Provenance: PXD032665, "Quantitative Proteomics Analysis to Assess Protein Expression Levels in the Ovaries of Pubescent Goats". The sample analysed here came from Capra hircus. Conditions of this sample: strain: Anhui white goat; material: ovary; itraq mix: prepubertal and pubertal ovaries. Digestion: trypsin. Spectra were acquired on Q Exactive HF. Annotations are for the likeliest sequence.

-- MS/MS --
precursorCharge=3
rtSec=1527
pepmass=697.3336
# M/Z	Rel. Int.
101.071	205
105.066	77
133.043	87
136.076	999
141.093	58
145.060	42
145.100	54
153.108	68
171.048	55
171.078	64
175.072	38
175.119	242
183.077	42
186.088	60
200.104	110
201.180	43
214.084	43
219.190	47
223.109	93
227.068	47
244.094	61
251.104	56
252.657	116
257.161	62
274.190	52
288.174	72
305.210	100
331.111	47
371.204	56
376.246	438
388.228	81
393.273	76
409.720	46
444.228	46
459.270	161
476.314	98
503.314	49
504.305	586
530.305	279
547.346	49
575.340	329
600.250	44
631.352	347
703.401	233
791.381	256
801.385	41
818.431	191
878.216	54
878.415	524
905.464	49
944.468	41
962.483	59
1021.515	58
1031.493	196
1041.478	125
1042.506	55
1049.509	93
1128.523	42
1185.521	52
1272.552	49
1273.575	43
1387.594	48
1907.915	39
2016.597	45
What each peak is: 175.119 (y1 +R), 274.190 (y2 +V), 388.228 (y3 +N), 459.270 (y4 +A), 530.305 (y5 +A), 631.352 (y6 +T), 791.381 (y7 +C(cam)), 878.415 (y8 +S), 1041.478 (y9 +Y), 1128.523 (y10 +S), 1185.521 (y11 +G), 1272.552 (y12 +S), 1387.594 (y13 +D), 376.246 (b1 +(itraq8)-A), 504.305 (b2 +Q), 575.340 (b3 +A), 703.401 (b4 +Q), 818.431 (b5 +D), 905.464 (b6 +S), 962.483 (b7 +G), 1049.509 (b8 +S), 257.161 (y2-NH3), 371.204 (y3-NH3), 944.468 (b7-H2O), 1031.493 (b8-H2O), 476.314 (a2), 547.346 (a3), 1021.515 (a8), 145.060 (int(SG)), 186.088 (int(AN)), 200.104 (int(QA)), 223.109 (int(SY-CO)), 244.094 (int(QD)), 251.104 (int(SY)), 101.071 (Imm-Q), 133.043 (Imm-C(cam)), 136.076 (Imm-Y), 305.210 (intact tag)
Candidate sequences:
1. (itraq8)-AQAQDSGSYSC(cam)TAANVR (99%)
Mods: an iTRAQ 8-plex tag on the N-terminus and carbamidomethylation on C11 | Chemical formula: C77[13C]7H136N27[15N]O32S | Error: -0.6 ppm | Protein: Myosin light chain kinase, smooth muscle (MYLK, A0A452ET89) | Species: Capra hircus | Observed mass: 2088.979 Da | Order not fixed by the main ion series: none